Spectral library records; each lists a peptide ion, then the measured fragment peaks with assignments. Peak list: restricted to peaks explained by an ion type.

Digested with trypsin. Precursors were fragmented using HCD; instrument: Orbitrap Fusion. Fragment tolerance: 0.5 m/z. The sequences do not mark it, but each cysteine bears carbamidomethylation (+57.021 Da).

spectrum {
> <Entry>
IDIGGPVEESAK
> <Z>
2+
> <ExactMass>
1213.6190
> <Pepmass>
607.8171
#	ProductMz	Int. (%)	assignment
1	129.18	4	y1-H2O
2	147.13	6	y1
3	201.10	21	a2 or y2-NH3
4	229.11	33	b2
5	305.21	8	y3
6	342.24	2	b3
7	380.36	8	y7 2+
8	399.27	4	b4
9	417.23	2	y4-NH3
10	428.28	2	a5
11	434.24	7	y4
12	456.17	2	b5
13	493.93	12	y10 2+
14	553.24	2	b6
15	563.27	10	y5
16	564.22	4	y5 13C
17	598.81	8	parent-H2O 2+
18	662.48	2	y6
19	759.43	25	y7
20	760.40	6	y7 13C
21	816.43	30	y8
22	817.44	10	y8 13C
23	873.45	100	y9
24	874.47	33	y9 13C
25	986.53	31	y10
26	987.53	14	y10 13C
27	1101.52	28	y11
28	1102.56	11	y11 13C
}
Certainty: 99%